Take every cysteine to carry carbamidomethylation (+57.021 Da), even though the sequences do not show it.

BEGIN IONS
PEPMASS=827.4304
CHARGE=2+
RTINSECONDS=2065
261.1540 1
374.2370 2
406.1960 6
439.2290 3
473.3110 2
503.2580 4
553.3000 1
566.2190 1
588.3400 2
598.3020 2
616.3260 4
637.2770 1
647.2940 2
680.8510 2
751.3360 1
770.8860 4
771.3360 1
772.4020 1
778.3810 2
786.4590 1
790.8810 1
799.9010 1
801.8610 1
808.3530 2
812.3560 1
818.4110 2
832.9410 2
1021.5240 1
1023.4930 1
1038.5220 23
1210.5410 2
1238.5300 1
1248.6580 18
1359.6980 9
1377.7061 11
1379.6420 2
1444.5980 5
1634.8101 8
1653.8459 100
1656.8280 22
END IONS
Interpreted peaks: 261.1540 is y2 +NK; 374.2370 is y3 +L; 473.3110 is y4 +V; 588.3400 is y5 +D; 1038.5220 is y9; 1248.6580 is y11 +PI; 1377.7061 is y12 +E; 770.8860 is y13++ +Y; 406.1960 is b3 +IYE; 503.2580 is b4 +P; 616.3260 is b5 +I; 1359.6980 is y12-H2O; 680.8510 is y12-NH3++; 818.4110 is precursor-H2O++; 1653.8459 is precursor; 566.2190 is int(PESHD)
Suggested sequence: IYEPIPESHDVLNK (very high, 99%)
Theoretical neutral mass: 1652.8410 Da
Share of listed intensity explained: 74%
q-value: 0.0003
Precursor neutral mass: 1652.846 Da

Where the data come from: Species: Flavobacterium johnsoniae. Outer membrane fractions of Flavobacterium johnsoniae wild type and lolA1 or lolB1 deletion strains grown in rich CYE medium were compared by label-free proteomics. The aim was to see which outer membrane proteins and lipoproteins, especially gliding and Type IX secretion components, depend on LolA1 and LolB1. Peptides were produced with trypsin as the protease. Instrument for these spectra: timsTOF Pro.